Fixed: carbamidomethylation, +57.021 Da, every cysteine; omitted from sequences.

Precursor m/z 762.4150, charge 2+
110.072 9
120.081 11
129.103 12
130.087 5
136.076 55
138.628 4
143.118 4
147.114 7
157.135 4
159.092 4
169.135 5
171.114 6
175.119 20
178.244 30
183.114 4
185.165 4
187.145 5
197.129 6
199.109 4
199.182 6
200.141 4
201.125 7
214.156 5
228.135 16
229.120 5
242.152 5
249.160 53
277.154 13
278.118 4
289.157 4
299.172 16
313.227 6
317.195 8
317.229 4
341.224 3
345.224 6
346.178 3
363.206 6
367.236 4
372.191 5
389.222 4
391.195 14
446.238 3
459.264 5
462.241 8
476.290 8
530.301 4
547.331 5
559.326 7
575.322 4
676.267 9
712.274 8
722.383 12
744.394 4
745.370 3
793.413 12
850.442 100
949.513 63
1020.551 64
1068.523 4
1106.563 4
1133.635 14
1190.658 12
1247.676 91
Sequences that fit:
#1 YIGGLAVGAYLEAAR - 99%
Modified residues: none; Theoretical neutral mass: 1522.8144 Da; Error: +0.7 ppm; Share of listed intensity explained: 71%; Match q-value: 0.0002; Neutral mass: 1522.815 Da; Residues the ladder does not order: Y1-I2
Marked peaks: 136.076 is imm Y; 143.118 is int IG-CO; 171.114 is int IG; 175.119 is y1+; 228.135 is int IGG; 242.152 is int GLA; 249.160 is a2+; 277.154 is b2+; 299.172 is int GGLA; 317.195 is y3+; 363.206 is a4+; 391.195 is b4+; 446.238 is y4+; 559.326 is y5+; 575.322 is b6+; 722.383 is y6+; 793.413 is y7+; 850.442 is y8+; 949.513 is y9+; 1020.551 is y10+; 1133.635 is y11+; 1190.658 is y12+; 1247.676 is y13+

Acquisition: The sample under study is from Moorella thermoacetica ATCC 39073. Sample details: strain: ATCC 39073. Proteins were digested with trypsin. Mass spectrometer: Orbitrap Fusion Lumos. Fragmentation method: HCD.